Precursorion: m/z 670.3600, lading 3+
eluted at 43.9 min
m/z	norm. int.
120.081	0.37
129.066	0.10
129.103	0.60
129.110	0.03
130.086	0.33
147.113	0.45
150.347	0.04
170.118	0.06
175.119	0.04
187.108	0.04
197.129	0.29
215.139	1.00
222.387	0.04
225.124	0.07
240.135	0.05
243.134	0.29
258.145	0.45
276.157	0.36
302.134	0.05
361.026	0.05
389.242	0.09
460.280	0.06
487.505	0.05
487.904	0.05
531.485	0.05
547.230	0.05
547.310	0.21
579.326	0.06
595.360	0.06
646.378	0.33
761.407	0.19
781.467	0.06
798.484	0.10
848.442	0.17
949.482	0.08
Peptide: ELLTRGKFN(deam)TSDVSAIEK
P(correct): 0.80
Alternatives: ELLTRGKFNTSDVSAIEK picked at isotope +1 (confidence 0.20)
Deamidation and a 13C precursor both add about 1 Da.
Protein match: Hexokinase-1 (HK1, P19367); Precursor neutral mass: 2008.058 Da
Annotated peaks (first sequence):
  120.081 immonium F
  129.103 y1-H2O+
  130.086 y1-NH3+
  147.113 y1+
  187.108 VS internal
  215.139 a2+
  225.124 b2-H2O+
  243.134 b2+
  258.145 y2-H2O+
  276.157 y2+
  302.134 SDV internal
  389.242 y3+
  460.280 y4+
  547.310 y5+
  595.360 b5-H2O+
  646.378 y6+
  761.407 y7+
  781.467 b7-NH3+
  798.484 b7+
  848.442 y8+
  949.482 y9+

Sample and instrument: The sample is from Homo sapiens. Fragmented by HCD.